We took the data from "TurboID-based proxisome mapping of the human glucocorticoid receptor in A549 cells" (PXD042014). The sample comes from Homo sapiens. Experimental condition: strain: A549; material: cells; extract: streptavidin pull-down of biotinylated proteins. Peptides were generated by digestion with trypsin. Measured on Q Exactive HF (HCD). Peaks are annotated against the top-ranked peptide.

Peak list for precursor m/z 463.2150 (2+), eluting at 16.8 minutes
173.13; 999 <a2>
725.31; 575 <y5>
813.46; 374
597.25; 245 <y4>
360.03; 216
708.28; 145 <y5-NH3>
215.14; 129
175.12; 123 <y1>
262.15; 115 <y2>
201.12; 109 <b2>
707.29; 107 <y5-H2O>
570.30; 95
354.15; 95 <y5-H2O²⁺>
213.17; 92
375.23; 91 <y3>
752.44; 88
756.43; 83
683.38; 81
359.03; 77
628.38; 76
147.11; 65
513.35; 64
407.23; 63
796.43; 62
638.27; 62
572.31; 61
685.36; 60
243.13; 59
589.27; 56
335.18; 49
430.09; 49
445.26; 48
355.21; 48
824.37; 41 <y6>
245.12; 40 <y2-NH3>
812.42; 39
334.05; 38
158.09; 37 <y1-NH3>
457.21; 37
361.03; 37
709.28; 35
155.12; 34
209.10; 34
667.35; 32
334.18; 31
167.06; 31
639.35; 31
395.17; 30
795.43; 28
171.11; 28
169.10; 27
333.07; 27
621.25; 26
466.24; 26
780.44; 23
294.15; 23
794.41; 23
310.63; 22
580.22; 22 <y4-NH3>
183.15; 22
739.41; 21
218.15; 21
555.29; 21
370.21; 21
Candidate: TVQC(cys)LSR (confidence 0.90)
Molecular formula: C35H64N12O13S2
Mass error: -0.3 ppm
Cleavages seen: 6 of 6
From protein: Propionyl-CoA carboxylase alpha chain, mitochondrial (PCCA, P05165)
Position in protein: 613-619
Species: Homo sapiens
Order not shown by the fragments: none